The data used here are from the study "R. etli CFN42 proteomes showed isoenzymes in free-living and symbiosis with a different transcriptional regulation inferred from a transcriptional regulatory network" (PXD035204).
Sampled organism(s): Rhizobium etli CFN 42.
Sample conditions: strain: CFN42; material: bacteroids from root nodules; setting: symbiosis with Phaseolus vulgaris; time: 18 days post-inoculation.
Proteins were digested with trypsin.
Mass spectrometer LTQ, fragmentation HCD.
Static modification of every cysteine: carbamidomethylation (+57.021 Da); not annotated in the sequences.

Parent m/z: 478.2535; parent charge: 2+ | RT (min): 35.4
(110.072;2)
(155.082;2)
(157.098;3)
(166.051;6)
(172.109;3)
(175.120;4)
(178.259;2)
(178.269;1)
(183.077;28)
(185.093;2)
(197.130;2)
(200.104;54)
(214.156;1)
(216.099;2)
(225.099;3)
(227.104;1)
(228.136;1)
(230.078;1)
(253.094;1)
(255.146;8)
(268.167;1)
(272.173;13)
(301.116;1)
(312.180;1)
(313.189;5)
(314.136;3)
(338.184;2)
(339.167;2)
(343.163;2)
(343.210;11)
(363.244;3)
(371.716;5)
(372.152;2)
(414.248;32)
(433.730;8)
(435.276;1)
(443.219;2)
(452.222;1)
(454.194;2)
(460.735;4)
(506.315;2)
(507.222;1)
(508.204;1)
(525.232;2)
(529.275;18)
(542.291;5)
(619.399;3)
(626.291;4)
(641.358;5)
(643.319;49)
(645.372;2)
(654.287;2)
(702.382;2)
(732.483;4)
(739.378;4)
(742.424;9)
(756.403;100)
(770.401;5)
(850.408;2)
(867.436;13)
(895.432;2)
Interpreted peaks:
175.120  y1
272.173  y2
343.210  y3
414.248  y4
529.275  y5
643.319  y6
756.403  y7
200.104  b2
313.189  b3
255.146  y2-NH3
626.291  y6-NH3
739.378  y7-NH3
867.436  y8-NH3
433.730  y8-H2O++
183.077  b2-NH3
525.232  b5-NH3
172.109  a2
228.136  int. LN
230.078  int. ND
301.116  int. NDA
343.163  int. LND
372.152  int. NDAA
Proposed peptide: AQLNDAAPR, probability 0.99
Modifications: none
Molecular formula: C39H66N14O14
Neutral mass: 954.492 Da
Order taken from the database: A1-Q2
Apparently also in the isolation window: SPEVVMHR/2 at m/z 477.75, with b2 185.093, y2 312.180, b3 314.136, y3 443.219, y4 542.291, y5 641.358, y6 770.401